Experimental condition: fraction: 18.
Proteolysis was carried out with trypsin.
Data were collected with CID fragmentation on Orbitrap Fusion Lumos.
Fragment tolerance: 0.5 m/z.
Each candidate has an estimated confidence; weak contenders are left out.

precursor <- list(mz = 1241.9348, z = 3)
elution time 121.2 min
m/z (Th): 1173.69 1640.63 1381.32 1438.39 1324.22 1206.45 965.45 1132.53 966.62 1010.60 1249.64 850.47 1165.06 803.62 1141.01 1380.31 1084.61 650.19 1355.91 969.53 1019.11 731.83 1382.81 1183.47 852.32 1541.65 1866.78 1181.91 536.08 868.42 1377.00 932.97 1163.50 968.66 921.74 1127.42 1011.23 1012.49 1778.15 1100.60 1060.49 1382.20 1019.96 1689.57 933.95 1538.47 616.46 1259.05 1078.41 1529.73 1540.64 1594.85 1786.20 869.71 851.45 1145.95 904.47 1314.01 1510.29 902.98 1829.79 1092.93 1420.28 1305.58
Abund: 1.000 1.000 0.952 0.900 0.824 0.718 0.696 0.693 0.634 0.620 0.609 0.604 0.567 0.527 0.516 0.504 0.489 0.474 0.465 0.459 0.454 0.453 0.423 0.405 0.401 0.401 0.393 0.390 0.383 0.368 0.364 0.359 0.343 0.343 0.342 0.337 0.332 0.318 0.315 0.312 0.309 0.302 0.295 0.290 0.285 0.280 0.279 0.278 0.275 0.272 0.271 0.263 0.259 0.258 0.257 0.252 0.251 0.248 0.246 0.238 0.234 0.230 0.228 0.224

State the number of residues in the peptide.
Length: 26 residues.

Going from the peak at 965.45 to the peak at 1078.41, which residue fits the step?
gap=112.96; residue=leucine or isoleucine (L/I); residue mass=113.08

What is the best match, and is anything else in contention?
[+229.1629]-TDTK[+229.1629]PVQMMNMEATFC[+57.0215]MGNIDSINC[+57.0215]K[+229.1629]
Posterior probability: 99%
Lower-ranked matches: none

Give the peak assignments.
650.19 y3 | 850.47 y5 | 965.45 y6 | 1078.41 y7 | 1249.64 y9 | 1540.64 y11 | 1060.49 y16++ | 1183.47 y18++ | 904.47 b4 | 1100.60 b6 | 868.42 b11++ | 932.97 b12++ | 968.66 b13++ | 1019.11 b14++ | 1092.93 b15++ | 1380.31 b20++ | 1594.85 b24++ | 851.45 y5 M+1

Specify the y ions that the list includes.
y3, y5, y6, y7, y9, y11, y16 and y18.

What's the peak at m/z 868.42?
At m/z 868.42 the ion is b11++, which denotes the first 11 residues (TDTKPVQMMNM), charge 2+.